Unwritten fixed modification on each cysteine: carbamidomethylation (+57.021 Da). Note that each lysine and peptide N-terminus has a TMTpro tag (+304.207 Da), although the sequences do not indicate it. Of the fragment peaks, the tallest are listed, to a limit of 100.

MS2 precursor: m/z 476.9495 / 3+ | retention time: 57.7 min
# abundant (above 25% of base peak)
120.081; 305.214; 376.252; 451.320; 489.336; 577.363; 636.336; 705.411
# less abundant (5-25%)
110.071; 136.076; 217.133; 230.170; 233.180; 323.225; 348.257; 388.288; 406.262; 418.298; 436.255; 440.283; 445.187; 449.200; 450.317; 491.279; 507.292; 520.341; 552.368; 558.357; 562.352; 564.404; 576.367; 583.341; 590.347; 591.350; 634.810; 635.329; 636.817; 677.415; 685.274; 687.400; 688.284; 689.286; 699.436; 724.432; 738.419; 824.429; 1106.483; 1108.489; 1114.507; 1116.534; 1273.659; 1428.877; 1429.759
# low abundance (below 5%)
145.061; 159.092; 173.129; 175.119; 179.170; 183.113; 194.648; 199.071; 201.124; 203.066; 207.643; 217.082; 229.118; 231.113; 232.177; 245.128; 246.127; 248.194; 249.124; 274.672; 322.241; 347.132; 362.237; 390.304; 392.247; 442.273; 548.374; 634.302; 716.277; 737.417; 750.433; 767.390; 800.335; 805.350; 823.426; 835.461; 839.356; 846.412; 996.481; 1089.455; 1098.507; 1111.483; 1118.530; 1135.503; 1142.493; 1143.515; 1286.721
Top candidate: ALSEFGS[Dehydrated]K
Reliability: 90%
Close rivals: none
Molecular formula: C53[13C]14H107N11[15N]4O18 | Matched intensity: 48% | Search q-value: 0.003 | Residues whose order the peaks leave open: none
Peak annotations:
  120.081 immonium F
  173.129 int LS-28
  183.113 int LS-18
  199.071 int SE-18
  201.124 int LS
  217.082 int SE
  305.214 cleaved tag
  348.257 a1
  376.252 b1
  451.320 y1
  489.336 b2
  520.341 y2
  548.374 a3
  558.357 b3-18
  576.367 b3
  577.363 y3
  677.415 a4
  687.400 b4-18
  705.411 b4
  724.432 y4
  835.461 y5-18

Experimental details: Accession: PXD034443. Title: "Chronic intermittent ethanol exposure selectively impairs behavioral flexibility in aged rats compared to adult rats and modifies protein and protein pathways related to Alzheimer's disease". Taxonomy: Rattus norvegicus. The sample: material: hippocampus; time: aged (70 weeks old at start); tmt mix: ethanol gavage and water gavage rats; fraction: 8. Cleaved with trypsin. Data were collected on Q Exactive HF.